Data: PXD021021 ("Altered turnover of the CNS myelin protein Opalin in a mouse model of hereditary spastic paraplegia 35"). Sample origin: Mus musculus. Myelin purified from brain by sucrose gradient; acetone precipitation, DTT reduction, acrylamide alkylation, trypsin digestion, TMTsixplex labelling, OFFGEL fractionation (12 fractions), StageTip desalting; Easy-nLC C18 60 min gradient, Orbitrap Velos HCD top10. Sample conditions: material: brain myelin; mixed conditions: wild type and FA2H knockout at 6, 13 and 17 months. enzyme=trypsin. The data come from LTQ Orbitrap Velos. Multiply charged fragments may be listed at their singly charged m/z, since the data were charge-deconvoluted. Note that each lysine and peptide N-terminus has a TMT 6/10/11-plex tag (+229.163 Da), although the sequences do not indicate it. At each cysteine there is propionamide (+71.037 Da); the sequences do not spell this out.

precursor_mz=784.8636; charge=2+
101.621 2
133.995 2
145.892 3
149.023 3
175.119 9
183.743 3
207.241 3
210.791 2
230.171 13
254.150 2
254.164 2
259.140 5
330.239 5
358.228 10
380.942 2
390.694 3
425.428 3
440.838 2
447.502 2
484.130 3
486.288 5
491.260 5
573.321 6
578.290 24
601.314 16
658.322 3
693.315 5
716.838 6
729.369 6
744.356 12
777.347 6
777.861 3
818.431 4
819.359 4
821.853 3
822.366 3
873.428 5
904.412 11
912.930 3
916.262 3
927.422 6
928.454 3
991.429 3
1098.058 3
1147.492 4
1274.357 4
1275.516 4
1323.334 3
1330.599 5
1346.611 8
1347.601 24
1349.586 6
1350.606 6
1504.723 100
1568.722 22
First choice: QQDGAM[Oxidation]DSSQTR [confident, 99%]
Modified residues: oxidation on M6 | Elemental formula: C57[13C]4H102N19[15N]O26S | Error: +1.7 ppm | Matched intensity: 37% | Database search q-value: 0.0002 | Precursor neutral mass: 1567.713 Da | Residues the ladder does not order: G4-A5, S9-T11
Ion assignments: 578.290 [y5] | 1568.722 [precursor] | 601.314 [b3] | 230.171 [cleaved tag] | 904.412 [y9-CH4SO] | 358.228 [b1] | 175.119 [y1] | 573.321 [a3] | 729.369 [b5] | 693.315 [y6] | 486.288 [b2] | 259.140 [y2-NH3] | 1330.599 [b11-CH4SO] | 491.260 [y4] | 330.239 [a1] | 1147.492 [b9-H2O] | 991.429 [b7]